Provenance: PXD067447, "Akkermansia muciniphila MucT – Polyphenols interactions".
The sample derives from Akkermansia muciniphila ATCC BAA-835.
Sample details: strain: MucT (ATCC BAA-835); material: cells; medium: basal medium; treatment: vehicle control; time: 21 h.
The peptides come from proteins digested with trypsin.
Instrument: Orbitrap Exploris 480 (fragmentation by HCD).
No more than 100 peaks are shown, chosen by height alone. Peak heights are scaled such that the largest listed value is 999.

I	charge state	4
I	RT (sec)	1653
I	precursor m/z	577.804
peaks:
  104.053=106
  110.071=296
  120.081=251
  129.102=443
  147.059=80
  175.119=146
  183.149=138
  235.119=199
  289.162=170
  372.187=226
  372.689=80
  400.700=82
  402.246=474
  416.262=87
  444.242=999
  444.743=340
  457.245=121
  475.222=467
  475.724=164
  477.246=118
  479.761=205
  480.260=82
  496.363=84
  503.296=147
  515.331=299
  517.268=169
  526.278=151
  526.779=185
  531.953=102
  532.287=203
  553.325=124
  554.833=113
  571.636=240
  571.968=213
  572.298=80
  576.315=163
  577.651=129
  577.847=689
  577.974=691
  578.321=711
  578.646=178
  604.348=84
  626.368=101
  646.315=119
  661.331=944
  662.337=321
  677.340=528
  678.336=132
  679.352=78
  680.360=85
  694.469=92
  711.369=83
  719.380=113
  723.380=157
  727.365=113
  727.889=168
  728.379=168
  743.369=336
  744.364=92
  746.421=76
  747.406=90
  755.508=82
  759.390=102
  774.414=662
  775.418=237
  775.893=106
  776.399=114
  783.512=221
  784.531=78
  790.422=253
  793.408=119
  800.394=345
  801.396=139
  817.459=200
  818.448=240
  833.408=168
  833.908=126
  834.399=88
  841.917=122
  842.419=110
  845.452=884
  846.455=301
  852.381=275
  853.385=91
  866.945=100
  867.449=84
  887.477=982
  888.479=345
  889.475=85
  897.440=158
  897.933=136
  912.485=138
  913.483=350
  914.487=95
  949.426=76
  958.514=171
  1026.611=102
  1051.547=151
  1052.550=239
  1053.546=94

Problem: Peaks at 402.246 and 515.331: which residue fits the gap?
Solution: The residue mass of leucine or isoleucine (L/I) is 113.084, which matches the gap of 113.085.

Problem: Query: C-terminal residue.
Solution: That is arginine (R).

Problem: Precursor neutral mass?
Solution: 2307.187 Da, i.e. (m/z − 1.00728) × 4.

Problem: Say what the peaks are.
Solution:
104.053 M immonium
120.081 F immonium
175.119 y1
289.162 y2
402.246 y3
477.246 b4
515.331 y4
626.368 y5-NH3
711.369 b12^2
719.380 y12-NH3^2
723.380 b6
727.365 y18^3
727.889 y12^2
775.893 b13^2
776.399 b13^2 iso1
793.408 y13^2
833.408 b14^2
833.908 b14^2 iso1
866.945 y14^2
867.449 y14^2 iso1
897.440 b15^2

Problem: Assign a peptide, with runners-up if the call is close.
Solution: {"KGQYVFMNTRPVEDQLINR": 0.99}
Further peaks fit a co-eluting peptide: DVKFVSAAIGPEAEAAR/3 at m/z 577.64, with y6 646.315, y7 743.369, b7 747.406, y8 800.394